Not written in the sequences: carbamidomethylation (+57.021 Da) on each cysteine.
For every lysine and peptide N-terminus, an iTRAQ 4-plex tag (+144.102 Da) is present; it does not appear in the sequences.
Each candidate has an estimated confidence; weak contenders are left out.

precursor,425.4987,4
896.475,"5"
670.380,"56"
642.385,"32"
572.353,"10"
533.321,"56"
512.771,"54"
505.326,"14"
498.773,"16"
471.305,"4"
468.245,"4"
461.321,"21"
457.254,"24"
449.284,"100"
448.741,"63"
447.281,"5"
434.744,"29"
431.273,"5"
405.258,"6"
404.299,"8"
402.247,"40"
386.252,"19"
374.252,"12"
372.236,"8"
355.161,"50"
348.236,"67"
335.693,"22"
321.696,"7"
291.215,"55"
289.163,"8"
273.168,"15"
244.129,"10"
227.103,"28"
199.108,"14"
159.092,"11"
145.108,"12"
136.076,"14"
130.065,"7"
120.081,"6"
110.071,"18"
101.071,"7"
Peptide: QLFHPEQLITGK
ID confidence: almost certain, 99%
Modified residues: only the fixed ones | Chemical formula: C73[13C]6H127N19[15N]2O20 | Theoretical neutral mass: 1697.9708 Da | Precursor error: -3.0 ppm | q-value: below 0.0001 | Residues whose order the peaks leave open: P5-E6
Assignments: 449.284 -> y_3, 348.236 -> y_2, 448.741 -> b_6++, 533.321 -> b_3, 670.380 -> b_4, 291.215 -> y_1, 512.771 -> b_7++, 355.161 -> int PEQ, 642.385 -> a_4, 227.103 -> int PE, 335.693 -> b_4++, 386.252 -> b_2, 110.071 -> imm(H), 273.168 -> b_1, 199.108 -> int PE-CO, 505.326 -> a_3, 145.108 -> tag ion, 101.071 -> imm(Q), 120.081 -> imm(F), 431.273 -> y_3-H2O, 896.475 -> b_6, 468.245 -> int PEQL

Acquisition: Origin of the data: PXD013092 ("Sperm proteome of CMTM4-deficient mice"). Sample: Mus musculus. Proteins were subjected to digestion with trypsin. The mass spectrometer was Q Exactive.